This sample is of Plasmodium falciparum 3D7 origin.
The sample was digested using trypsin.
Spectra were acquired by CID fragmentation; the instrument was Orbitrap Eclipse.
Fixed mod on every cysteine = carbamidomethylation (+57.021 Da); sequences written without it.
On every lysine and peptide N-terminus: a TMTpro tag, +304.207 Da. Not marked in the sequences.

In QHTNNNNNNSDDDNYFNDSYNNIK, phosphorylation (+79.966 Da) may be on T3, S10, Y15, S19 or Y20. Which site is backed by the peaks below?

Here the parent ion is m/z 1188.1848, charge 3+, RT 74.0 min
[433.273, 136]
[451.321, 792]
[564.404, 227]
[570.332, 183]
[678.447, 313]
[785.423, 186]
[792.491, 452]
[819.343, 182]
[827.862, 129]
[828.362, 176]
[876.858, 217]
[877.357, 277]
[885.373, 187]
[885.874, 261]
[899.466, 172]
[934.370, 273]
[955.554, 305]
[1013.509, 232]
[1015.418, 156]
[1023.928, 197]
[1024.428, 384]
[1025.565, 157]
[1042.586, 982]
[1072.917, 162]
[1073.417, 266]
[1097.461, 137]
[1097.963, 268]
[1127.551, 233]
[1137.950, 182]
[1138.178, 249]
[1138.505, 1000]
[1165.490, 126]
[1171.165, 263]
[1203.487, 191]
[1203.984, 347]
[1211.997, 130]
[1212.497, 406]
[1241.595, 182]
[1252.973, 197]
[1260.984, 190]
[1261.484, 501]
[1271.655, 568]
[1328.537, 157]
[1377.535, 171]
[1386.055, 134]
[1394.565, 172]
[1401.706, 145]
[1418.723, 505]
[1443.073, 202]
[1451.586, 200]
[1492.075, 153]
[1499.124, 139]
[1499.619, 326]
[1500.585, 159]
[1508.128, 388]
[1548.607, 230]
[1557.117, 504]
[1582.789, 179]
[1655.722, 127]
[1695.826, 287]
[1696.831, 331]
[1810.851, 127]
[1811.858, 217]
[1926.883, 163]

ion(s): b11++ at 819.343, b13++ at 934.370 and y11 at 1695.826 | fits: S10 | does not fit: Y15. Placement on S10 fits b4 at 785.423, b6 at 1013.509 and b7 at 1127.551; placement on T3 does not. Agreement with y6 at 1042.586, y8 at 1271.655 and y9 at 1418.723 is found for S10 but not for S19. The modified residue is S10: QHTNNNNNNS(+79.97)DDDNYFNDSYNNIK.

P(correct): 0.99
Fragment ions: y1 451.321 | y2 564.404 | y3 678.447 | y4 792.491 | y5 955.554 | y6 1042.586 | y8 1271.655 | y9 1418.723 | y11 1695.826 | y12 1810.851 | b1 433.273 | b2 570.332 | b4 785.423 | b5 899.466 | b6 1013.509 | b7 1127.551 | b8 1241.595 | b11++ 819.343 | b13++ 934.370 | b15++ 1072.917 | b18++ 1260.984 | y6-NH3 1025.565 | y9-NH3 1401.706 | y23-NH3++ 1557.117 | b12-H3PO4++ 827.862 | b13-H3PO4++ 885.373 | b15-H3PO4++ 1023.928 | b16-H3PO4++ 1097.461 | b18-H3PO4++ 1211.997 | b12-H3PO4++ iso1 828.362 | b13-H3PO4++ iso1 885.874 | b15-H3PO4++ iso1 1024.428 | b15++ iso1 1073.417 | b16-H3PO4++ iso1 1097.963 | b18++ iso1 1261.484 | y11 iso1 1696.831 | y12 iso1 1811.858